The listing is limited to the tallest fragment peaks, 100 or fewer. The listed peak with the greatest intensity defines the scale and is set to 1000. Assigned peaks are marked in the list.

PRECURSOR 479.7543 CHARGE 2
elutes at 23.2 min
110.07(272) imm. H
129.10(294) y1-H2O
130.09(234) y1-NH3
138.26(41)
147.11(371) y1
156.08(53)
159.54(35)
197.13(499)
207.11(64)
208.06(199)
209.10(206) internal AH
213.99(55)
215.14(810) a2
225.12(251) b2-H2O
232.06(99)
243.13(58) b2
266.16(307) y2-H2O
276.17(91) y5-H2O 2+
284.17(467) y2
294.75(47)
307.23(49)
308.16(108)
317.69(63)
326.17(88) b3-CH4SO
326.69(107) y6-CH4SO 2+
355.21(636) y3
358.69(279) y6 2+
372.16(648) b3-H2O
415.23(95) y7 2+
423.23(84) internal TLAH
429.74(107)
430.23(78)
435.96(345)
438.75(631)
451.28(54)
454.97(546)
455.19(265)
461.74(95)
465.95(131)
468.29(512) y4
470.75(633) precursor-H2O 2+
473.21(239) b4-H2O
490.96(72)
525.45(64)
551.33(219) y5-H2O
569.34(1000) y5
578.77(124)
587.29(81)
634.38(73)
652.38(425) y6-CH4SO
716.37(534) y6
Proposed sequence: ELM[Oxidation]TLAHK, probability 0.99
Modifications: oxidation on M3 | Explained intensity: 69% | Bonds covered: 7 of 7 | From protein: Serine-threonine kinase receptor-associated protein (STRAP, Q9Y3F4) | Residues: 93-100 | Taxon: Homo sapiens | Neutral mass: 957.494 Da

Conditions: This one is from Homo sapiens. Precursors were fragmented using HCD.